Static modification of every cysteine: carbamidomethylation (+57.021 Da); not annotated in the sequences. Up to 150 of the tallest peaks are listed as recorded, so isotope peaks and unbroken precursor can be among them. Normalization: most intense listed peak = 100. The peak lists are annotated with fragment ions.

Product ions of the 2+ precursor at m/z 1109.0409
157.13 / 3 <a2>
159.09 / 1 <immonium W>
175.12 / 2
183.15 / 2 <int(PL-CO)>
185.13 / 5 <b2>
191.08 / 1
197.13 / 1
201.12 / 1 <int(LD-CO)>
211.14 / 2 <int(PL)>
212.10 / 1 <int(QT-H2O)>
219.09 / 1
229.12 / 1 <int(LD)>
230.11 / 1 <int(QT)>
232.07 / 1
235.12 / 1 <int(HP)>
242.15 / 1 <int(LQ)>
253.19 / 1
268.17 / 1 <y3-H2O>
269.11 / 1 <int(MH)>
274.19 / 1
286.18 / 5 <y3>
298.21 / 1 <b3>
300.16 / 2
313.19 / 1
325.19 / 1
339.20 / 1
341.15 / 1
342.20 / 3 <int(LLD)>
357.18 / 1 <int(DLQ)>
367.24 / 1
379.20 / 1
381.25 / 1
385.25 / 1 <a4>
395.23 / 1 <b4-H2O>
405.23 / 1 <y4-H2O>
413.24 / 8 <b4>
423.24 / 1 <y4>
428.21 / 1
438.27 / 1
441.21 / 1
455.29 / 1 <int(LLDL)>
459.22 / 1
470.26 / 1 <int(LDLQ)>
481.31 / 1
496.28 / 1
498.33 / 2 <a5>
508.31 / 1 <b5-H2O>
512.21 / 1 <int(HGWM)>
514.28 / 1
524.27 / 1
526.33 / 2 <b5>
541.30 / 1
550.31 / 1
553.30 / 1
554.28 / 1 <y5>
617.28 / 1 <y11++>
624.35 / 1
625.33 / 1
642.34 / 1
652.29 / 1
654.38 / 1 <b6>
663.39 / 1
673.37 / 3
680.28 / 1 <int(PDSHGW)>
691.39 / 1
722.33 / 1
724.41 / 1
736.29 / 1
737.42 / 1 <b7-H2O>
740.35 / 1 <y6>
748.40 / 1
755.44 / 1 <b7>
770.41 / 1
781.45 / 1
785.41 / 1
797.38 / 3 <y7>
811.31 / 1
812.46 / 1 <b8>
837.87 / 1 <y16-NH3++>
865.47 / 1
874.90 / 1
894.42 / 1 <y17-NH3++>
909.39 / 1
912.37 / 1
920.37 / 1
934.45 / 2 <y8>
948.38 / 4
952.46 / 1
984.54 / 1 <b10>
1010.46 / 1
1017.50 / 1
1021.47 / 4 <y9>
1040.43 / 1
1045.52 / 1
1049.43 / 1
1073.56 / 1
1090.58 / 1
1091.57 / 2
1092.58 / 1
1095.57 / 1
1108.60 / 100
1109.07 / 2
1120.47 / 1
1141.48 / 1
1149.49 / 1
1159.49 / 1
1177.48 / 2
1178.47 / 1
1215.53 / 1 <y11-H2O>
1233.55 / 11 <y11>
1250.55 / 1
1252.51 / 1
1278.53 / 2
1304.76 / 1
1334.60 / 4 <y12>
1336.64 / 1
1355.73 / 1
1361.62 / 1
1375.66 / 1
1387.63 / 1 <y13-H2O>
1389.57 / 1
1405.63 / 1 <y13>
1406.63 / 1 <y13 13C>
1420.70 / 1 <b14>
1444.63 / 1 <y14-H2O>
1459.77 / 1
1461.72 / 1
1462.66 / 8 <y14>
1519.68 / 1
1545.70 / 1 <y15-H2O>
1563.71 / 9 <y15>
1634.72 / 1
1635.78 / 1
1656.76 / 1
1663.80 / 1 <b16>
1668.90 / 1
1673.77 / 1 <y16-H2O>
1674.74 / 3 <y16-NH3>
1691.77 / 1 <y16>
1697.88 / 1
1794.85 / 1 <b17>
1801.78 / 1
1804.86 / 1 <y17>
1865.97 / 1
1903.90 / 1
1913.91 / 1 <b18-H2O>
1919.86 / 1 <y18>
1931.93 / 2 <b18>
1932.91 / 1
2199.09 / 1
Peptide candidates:
1. ALLDLQTGATPDSHGWMHPLG, probability 99%
Formula: C98H149N27O30S
Monoisotopic mass: 2216.0684 Da
Intensity explained: 40%
Cleavages seen: 16 of 20
Protein: Branched-chain-amino-acid aminotransferase (ilvE, A0ABY3YZ66)
Species: Streptomyces rimosus

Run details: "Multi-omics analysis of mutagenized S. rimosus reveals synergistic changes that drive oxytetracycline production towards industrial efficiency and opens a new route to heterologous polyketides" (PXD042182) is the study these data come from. In terms of species, the sample is from Streptomyces rimosus subsp. rimosus. Recorded for this sample: material: cells. Digest: trypsin. MS instrument: Q Exactive HF. These are deconvoluted peaks, so an ion of higher charge, the precursor included, can appear at its 1+ m/z.